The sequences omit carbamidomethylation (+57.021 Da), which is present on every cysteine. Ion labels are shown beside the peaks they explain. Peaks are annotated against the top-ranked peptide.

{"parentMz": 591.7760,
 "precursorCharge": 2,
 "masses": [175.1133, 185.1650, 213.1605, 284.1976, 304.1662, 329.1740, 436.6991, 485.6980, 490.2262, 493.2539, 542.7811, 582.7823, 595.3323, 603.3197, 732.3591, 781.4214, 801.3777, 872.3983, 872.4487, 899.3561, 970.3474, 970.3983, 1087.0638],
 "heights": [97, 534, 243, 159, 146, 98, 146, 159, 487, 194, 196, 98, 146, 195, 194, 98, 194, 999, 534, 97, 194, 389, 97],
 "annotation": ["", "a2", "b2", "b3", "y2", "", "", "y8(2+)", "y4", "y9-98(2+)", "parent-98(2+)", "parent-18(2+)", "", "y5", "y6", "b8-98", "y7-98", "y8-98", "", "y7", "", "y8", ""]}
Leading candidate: VIAS[Phospho]ELGEER (almost certain, 99%)
Calculated mass: 1181.5329 Da; Mass error: +3.8 ppm; Backbone bonds with an ion: 6 of 9; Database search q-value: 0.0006; Protein's organism: Escherichia coli

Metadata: Organism: Escherichia coli. Recorded for this sample: extract: phosphopeptide enrichment. Digestion protease: trypsin. Data were collected on TripleTOF 5600.